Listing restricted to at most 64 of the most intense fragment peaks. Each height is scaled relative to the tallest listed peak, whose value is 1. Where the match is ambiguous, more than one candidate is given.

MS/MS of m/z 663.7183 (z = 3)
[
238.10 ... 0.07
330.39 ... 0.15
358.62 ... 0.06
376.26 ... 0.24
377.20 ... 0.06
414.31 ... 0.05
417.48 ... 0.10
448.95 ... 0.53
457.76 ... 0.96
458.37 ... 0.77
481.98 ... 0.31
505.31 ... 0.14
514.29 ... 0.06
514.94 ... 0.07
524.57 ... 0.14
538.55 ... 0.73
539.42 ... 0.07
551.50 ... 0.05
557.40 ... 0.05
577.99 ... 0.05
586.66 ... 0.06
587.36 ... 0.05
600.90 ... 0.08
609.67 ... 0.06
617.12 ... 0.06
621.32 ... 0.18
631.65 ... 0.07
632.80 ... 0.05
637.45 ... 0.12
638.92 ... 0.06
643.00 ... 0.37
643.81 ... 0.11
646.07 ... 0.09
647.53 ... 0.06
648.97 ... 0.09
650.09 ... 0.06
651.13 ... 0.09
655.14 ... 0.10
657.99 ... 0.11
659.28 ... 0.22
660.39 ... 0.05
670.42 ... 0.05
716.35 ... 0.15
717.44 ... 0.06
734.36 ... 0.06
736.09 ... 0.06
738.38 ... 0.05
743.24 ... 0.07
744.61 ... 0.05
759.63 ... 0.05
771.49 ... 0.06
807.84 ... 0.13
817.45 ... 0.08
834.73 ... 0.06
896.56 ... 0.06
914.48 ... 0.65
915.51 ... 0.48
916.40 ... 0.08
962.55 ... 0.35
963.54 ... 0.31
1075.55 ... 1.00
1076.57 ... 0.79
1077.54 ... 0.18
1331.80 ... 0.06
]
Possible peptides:
* (+229.16)-EVVLYEIPTGPGEK(+229.16) 0.99
Intensity explained: 65%; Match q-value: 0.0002; Source protein: Valine--tRNA ligase, mitochondrial (Vars2, Q3U2A8); Protein positions: 80-93; Protein's organism: Mus musculus; Neutral mass: 1988.133 Da
Explained peaks: y4++ 330.39, y5++ 358.62, y1 376.26, y1 13C 377.20, b5++ 417.48, y7-H2O++ 448.95, y7++ 457.76, b6++ 481.98, y2 505.31, y8++ 514.29, b7++ 538.55, b3 557.40, b8-H2O++ 577.99, b9++ 637.45, p-H2O+++ 657.99, y4 659.28, b4 670.42, y5 716.35, y5 13C 717.44, y6 817.45, y7-H2O 896.56, y7 914.48, y7 13C 915.51, b6 962.55, b7 1075.55, b7 13C 1076.57

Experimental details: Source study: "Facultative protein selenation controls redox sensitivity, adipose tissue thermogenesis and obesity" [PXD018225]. Sample source (organism): Mus musculus. Enzyme used for proteolysis: trypsin. Fragment spectra were generated by CID and measured on LTQ Orbitrap Velos. The fragment scans are low resolution (about ±0.5 m/z).